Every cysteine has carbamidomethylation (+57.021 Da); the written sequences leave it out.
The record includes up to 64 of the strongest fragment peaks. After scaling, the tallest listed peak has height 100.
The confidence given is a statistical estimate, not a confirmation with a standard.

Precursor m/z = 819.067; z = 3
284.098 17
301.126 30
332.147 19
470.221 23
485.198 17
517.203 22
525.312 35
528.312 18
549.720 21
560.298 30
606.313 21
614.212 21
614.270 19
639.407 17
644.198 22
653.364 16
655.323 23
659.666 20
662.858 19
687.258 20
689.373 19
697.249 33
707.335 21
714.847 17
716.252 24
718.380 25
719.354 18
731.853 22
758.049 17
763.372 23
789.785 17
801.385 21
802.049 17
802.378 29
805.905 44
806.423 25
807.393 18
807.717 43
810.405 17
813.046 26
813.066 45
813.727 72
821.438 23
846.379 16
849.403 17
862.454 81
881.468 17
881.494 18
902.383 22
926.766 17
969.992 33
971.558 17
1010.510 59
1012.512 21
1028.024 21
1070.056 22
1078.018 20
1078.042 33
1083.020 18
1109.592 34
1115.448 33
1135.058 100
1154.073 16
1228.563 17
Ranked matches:
1. WNTDNTLGTEITVEDQLAHGLK (good, 90%)
Modifications: none
Calculated mass: 2454.2027 Da
Bonds covered: 10 of 21
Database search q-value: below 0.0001
Precursor neutral mass: 2454.179 Da
Order not shown by the fragments: T3-D4, N5-T6, T9-T12, D15-L17, A18-K22
Ions assigned:
284.098 17 b(2)-17
301.126 30 b(2)
332.147 19 ?
470.221 23 ?
485.198 17 ?
517.203 22 b(4)
525.312 35 y(5)
528.312 18 ?
549.720 21 ?
560.298 30 ?
606.313 21 ?
614.212 21 b(5)-17
614.270 19 ?
639.407 17 ?
644.198 22 ?
653.364 16 y(12)-18^2
655.323 23 ?
659.666 20 ?
662.858 19 ?
687.258 20 ?
689.373 19 ?
697.249 33 ?
707.335 21 ?
714.847 17 ?
716.252 24 ?
718.380 25 y(13)-17^2
719.354 18 ?
731.853 22 ?
758.049 17 ?
763.372 23 ?
789.785 17 ?
801.385 21 ?
802.049 17 ?
802.378 29 ?
805.905 44 y(15)^2
806.423 25 ?
807.393 18 ?
807.717 43 ?
810.405 17 ?
813.046 26 ?
813.066 45 precursor-18^3
813.727 72 ?
821.438 23 ?
846.379 16 ?
849.403 17 ?
862.454 81 y(16)^2
881.468 17 ?
881.494 18 y(8)
902.383 22 b(8)
926.766 17 ?
969.992 33 y(18)^2
971.558 17 ?
1010.510 59 y(9)
1012.512 21 ?
1028.024 21 ?
1070.056 22 ?
1078.018 20 ?
1078.042 33 y(20)^2
1083.020 18 ?
1109.592 34 y(10)
1115.448 33 b(10)-17
1135.058 100 y(21)^2
1154.073 16 ?
1228.563 17 b(11)-17

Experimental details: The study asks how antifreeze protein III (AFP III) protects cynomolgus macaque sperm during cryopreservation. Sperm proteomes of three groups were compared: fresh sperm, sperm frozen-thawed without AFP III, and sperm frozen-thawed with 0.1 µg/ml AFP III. Recorded for this sample: organism: Macaca fascicularis; material: sperm. Proteins were digested with trypsin. Mass spectrometer: timsTOF Pro.